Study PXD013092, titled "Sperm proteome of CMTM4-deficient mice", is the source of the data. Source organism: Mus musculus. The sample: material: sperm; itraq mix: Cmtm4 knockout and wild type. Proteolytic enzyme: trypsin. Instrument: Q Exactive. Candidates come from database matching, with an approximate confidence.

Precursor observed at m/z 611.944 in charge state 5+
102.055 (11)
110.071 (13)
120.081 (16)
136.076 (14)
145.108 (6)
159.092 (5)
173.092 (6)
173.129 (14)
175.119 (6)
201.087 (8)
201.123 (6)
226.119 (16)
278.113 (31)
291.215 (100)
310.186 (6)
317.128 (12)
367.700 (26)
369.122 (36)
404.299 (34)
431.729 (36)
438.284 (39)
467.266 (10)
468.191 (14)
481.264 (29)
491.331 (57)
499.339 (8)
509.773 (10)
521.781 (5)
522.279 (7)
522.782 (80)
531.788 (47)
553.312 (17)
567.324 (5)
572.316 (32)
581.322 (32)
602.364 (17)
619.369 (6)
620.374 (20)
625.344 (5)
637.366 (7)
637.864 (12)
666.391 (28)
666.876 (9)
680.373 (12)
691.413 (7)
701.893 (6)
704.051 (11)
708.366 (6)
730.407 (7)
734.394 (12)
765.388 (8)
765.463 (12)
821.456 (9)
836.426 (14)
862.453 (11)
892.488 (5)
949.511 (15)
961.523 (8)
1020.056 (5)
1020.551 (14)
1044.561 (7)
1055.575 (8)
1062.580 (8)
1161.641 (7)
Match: [iTRAQ4plex]-SK[iTRAQ4plex]DDQVTVIGAGVTLHEALAAAESLK[iTRAQ4plex] (99%)
Modifications: an iTRAQ 4-plex tag on the N-terminus, an iTRAQ 4-plex tag on K2 and an iTRAQ 4-plex tag on K26
Monoisotopic mass: 3054.6926 Da
Backbone bonds with an ion: 16 of 25
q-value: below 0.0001
Protein: Transketolase (Tkt, P40142)
Observed mass: 3054.684 Da
Assigned peaks: 102.055 (imm(E)), 110.071 (imm(H)), 145.108 (tag ion), 173.092 (int(EA-28)), 173.129 (int(VT-28)), 201.087 (int(EA)), 201.123 (int(VT)), 291.215 (y1), 310.186 (b3(2+)), 367.700 (b4(2+)), 404.299 (y2), 431.729 (b5(2+)), 481.264 (b6(2+)), 491.331 (y3), 522.782 (b7-18(2+)), 531.788 (b7(2+)), 572.316 (b8-18(2+)), 581.322 (b8(2+)), 602.364 (y4-18), 619.369 (b3), 620.374 (y4), 637.864 (b9(2+)), 680.373 (b17(3+)), 691.413 (y5), 701.893 (b11(2+)), 704.051 (b18(3+)), 730.407 (b12(2+)), 734.394 (b4), 821.456 (b14-18(2+)), 862.453 (b5), 961.523 (b6), 1020.056 (b17(2+)), 1044.561 (b7-18), 1055.575 (b18(2+)), 1161.641 (b8)